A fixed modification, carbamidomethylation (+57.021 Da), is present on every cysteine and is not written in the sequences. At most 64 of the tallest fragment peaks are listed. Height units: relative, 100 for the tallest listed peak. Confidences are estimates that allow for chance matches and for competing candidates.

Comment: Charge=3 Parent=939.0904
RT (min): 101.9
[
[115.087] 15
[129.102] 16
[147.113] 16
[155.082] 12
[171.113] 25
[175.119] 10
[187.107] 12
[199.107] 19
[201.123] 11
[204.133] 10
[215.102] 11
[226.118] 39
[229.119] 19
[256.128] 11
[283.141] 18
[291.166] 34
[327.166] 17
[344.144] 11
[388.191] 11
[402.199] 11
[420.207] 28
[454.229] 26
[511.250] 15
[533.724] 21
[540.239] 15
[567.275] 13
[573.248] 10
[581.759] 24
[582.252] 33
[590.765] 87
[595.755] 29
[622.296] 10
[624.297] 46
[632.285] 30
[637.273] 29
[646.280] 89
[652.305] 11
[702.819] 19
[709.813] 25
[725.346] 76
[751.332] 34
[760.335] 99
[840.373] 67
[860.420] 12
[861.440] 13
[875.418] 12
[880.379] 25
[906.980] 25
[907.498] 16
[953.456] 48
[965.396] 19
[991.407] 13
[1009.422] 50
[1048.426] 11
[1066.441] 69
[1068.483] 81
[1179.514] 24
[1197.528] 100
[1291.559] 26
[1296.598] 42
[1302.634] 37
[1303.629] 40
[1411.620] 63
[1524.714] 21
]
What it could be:
1. TPGATGHEEEGPQLDVEDLN[Deamidated]TGFEGSK (very high, 99%)
PTMs: deamidation on N20
Molecular formula: C118H179N31O49
Calculated mass: 2814.2468 Da
Backbone bonds with an ion: 22 of 26
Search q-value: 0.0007
Protein match: Isoform 2 of Sarcalumenin (Srl, Q7TQ48-1)
Residues: 407-433
Taxon: Mus musculus
Measured neutral mass: 2814.249 Da
Fragment ions: 129.102 is y1-18 | 147.113 is y1 | 155.082 is int(PG) | 171.113 is a2 | 187.107 is int(DV-28) | 199.107 is b2 | 201.123 is int(LD-28) | 215.102 is int(DV) | 226.118 is int(PQ) | 229.119 is int(LD) | 256.128 is b3 | 283.141 is int(GPQ) | 291.166 is y3 | 327.166 is b4 | 344.144 is int(DVE) | 402.199 is y4-18 | 420.207 is y4 | 454.229 is int(PQLD) | 533.724 is b11(2+) | 567.275 is y5 | 573.248 is b12-18(2+) | 582.252 is b12(2+) | 622.296 is b7 | 624.297 is y6 | 637.273 is b13-18(2+) | 646.280 is b13(2+) | 702.819 is b14(2+) | 725.346 is y7 | 751.332 is b8 | 760.335 is b15(2+) | 840.373 is y8 | 875.418 is y16(2+) | 880.379 is b9 | 953.456 is y9 | 991.407 is b10-18 | 1009.422 is b10 | 1048.426 is b11-18 | 1066.441 is b11 | 1068.483 is y10 | 1179.514 is y11-18 | 1197.528 is y11 | 1291.559 is b13 | 1296.598 is y12 | 1411.620 is y13 | 1524.714 is y14

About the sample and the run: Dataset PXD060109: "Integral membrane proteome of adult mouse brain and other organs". Organism of origin: Mus musculus. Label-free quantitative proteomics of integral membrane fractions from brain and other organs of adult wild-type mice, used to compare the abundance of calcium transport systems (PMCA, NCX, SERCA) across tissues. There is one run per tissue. Sample details: genotype: wild type; material: skeletal muscle; extract: integral membrane fraction (carbonate-extracted); time: adult. The sample was digested using trypsin.